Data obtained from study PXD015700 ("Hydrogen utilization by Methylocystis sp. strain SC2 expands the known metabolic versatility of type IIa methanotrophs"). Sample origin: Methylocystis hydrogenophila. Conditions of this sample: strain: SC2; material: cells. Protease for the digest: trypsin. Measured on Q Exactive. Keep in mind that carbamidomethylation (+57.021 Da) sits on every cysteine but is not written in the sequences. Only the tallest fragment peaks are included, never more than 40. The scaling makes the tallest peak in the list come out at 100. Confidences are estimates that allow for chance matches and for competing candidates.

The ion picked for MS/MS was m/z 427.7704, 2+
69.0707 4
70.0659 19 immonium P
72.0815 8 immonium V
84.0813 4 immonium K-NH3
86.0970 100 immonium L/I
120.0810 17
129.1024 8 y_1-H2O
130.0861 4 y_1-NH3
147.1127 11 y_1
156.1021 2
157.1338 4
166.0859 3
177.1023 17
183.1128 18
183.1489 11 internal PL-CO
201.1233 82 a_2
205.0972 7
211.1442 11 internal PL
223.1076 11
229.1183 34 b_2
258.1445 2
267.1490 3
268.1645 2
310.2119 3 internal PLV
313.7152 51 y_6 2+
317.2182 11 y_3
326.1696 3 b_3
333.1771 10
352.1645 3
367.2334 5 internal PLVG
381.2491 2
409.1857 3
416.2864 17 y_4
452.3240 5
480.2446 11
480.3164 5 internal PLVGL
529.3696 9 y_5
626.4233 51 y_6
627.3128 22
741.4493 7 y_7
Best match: IDPLVGLK (99%)
Modified residues: none; Chemical formula: C40H71N9O11; Calculated monoisotopic mass: 853.5273 Da; Precursor error: -1.2 ppm; Intensity explained: 76%; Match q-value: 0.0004; Order not shown by the fragments: G6-L7